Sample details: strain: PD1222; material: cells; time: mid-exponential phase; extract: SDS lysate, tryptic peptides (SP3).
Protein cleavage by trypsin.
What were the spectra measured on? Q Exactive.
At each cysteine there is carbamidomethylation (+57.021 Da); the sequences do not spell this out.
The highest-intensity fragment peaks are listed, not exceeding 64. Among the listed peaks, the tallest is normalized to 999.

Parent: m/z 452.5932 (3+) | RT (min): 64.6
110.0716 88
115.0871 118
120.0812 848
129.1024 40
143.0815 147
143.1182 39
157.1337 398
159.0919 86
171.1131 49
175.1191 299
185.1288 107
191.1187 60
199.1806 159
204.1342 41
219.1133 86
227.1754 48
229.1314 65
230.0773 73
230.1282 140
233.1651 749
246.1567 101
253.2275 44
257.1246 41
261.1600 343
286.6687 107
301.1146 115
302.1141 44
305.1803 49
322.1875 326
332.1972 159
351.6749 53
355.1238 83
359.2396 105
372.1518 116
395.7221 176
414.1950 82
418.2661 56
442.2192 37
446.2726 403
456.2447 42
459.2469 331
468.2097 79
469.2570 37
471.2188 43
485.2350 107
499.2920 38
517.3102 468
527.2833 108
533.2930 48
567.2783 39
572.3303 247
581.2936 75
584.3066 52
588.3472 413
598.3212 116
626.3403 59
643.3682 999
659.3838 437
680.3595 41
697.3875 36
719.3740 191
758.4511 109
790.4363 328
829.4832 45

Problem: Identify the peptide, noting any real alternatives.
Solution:
1) IIDNAAVAAASLAR (confidence 99%)

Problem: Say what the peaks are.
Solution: 175.1191 = y1; 199.1806 = a2; 227.1754 = b2; 229.1314 = y2-NH3; 246.1567 = y2; 257.1246 = internal NAA; 301.1146 = internal DNA; 359.2396 = y3; 372.1518 = internal DNAA; 446.2726 = y4; 456.2447 = b4; 517.3102 = y5; 527.2833 = b5; 581.2936 = b6-NH3; 588.3472 = y6; 598.3212 = b6; 659.3838 = y7; 680.3595 = b7-NH3; 697.3875 = b7; 758.4511 = y8; 829.4832 = y9
Probable co-eluting peptide: LFALHFR, 2+, precursor 452.26. Ions: 261.1600 = b2; 322.1875 = y2; 332.1972 = b3; 459.2469 = y3; 572.3303 = y4; 643.3682 = y5; 790.4363 = y6